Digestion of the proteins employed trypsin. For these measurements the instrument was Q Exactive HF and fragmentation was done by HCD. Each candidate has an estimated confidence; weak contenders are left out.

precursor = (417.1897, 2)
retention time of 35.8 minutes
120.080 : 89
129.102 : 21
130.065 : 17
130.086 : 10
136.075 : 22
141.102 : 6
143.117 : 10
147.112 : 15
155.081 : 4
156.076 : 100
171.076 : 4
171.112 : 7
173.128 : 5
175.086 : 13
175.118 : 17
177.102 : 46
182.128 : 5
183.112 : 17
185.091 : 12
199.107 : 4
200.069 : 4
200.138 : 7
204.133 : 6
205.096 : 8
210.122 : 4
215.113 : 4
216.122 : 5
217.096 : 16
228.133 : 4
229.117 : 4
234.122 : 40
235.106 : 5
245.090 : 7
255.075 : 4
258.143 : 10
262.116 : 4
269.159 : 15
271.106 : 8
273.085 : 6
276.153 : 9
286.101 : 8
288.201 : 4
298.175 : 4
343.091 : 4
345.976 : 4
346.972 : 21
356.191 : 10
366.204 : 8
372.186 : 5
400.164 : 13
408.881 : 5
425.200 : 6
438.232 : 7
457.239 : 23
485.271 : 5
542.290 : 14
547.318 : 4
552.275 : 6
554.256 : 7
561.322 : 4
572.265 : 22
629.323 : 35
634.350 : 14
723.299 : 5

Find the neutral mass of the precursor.
It is 832.365 Da, since (m/z − 1.00728) × 2 gives that value.

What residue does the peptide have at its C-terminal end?
Histidine, i.e. H.

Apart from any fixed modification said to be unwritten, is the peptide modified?
The answer is no.

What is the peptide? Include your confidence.
NFDTSLH
Assignment confidence: 99%

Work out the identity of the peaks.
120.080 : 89 immonium F
129.102 : 21 none
130.065 : 17 none
130.086 : 10 none
136.075 : 22 none
141.102 : 6 none
143.117 : 10 none
147.112 : 15 none
155.081 : 4 none
156.076 : 100 y1
171.076 : 4 none
171.112 : 7 none
173.128 : 5 none
175.086 : 13 none
175.118 : 17 none
177.102 : 46 none
182.128 : 5 none
183.112 : 17 none
185.091 : 12 none
199.107 : 4 none
200.069 : 4 none
200.138 : 7 none
204.133 : 6 none
205.096 : 8 none
210.122 : 4 none
215.113 : 4 none
216.122 : 5 none
217.096 : 16 none
228.133 : 4 none
229.117 : 4 none
234.122 : 40 a2
235.106 : 5 none
245.090 : 7 b2-NH3
255.075 : 4 none
258.143 : 10 none
262.116 : 4 b2
269.159 : 15 y2
271.106 : 8 none
273.085 : 6 none
276.153 : 9 none
286.101 : 8 none
288.201 : 4 none
298.175 : 4 none
343.091 : 4 none
345.976 : 4 none
346.972 : 21 none
356.191 : 10 y3
366.204 : 8 none
372.186 : 5 none
400.164 : 13 none
408.881 : 5 none
425.200 : 6 none
438.232 : 7 none
457.239 : 23 y4
485.271 : 5 none
542.290 : 14 none
547.318 : 4 none
552.275 : 6 none
554.256 : 7 y5-H2O
561.322 : 4 none
572.265 : 22 y5
629.323 : 35 none
634.350 : 14 none
723.299 : 5 none

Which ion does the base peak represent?
The identity of the m/z 156.076 peak is y1: the last residue (H), charge 1+.

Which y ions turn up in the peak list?
y1, y2, y3, y4 and y5.